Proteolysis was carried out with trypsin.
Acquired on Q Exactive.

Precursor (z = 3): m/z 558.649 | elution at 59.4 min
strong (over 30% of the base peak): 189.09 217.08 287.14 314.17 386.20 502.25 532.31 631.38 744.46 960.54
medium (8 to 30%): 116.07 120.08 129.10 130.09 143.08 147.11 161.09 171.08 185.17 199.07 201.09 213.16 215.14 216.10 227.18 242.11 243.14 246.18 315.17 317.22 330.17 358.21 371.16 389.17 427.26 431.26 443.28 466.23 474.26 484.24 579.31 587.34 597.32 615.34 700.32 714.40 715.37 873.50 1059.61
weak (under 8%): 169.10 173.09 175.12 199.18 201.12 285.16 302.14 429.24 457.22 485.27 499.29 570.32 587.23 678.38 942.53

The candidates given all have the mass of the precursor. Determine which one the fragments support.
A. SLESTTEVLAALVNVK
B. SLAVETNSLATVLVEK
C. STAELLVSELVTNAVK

C, sequence STAELLVSELVTNAVK. Number of matched b and y ions: 4 for A, 3 for B and 15 for C.

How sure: 99%
Annotation: y1-H2O 129.10 | y1-NH3 130.09 | y1 147.11 | a2 161.09 | b2-H2O 171.08 | internal TA 173.09 | internal LV-CO 185.17 | b2 189.09 | internal SE-H2O 199.07 | internal LL-CO 199.18 | internal AE 201.09 | internal VT 201.12 | internal LV 213.16 | internal EL-CO 215.14 | internal TN 216.10 | internal SE 217.08 | internal LL 227.18 | b3-H2O 242.11 | internal EL 243.14 | y2 246.18 | internal NAV 285.16 | internal TNA 287.14 | internal TAE 302.14 | internal AEL 314.17 | y3 317.22 | internal SEL 330.17 | b4-H2O 371.16 | internal VTNA 386.20 | b4 389.17 | internal AELL 427.26 | internal LVSE 429.24 | y4 431.26 | a5 474.26 | b5-H2O 484.24 | b5 502.25 | y5 532.31 | a6 587.34 | b6-H2O 597.32 | b6 615.34 | y6 631.38 | b7 714.40 | y7 744.46 | y8 873.50 | y9-H2O 942.53 | y9 960.54 | y10 1059.61